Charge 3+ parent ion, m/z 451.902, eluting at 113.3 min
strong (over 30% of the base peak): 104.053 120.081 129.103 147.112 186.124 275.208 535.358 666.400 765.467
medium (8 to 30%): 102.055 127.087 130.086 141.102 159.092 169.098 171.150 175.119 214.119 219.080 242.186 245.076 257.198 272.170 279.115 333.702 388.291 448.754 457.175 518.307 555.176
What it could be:
1. NVEDMVMFLKK 0.99
Modified residues: none; Elemental formula: C60H100N14O17S2; Calculated mass: 1352.6832 Da; Explained intensity: 80%; Bonds covered: 8 of 10
Assignments:
y1	147.112
y2	275.208
y3	388.291
y4	535.358
y5	666.400
y5^2	333.702
y6	765.467
y7^2	448.754
b2	214.119
y1-H2O	129.103
y1-NH3	130.086
y2-H2O	257.198
a2	186.124
internal LK	242.186
internal ED	245.076
internal MF	279.115
imm(E)	102.055
imm(M)	104.053
imm(F)	120.081

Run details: The sample originates from Caenorhabditis elegans. Recorded for this sample: material: whole animals, neuronal proteins labelled by TurboID; genotype: pan-neuronal pkc-1(A160E) gain of function; pan-neuronal TurboID; time: young adult; extract: streptavidin-enriched proteins, total peptides. Proteolysis was carried out with trypsin. For these measurements the instrument was Q Exactive HF and fragmentation was done by HCD.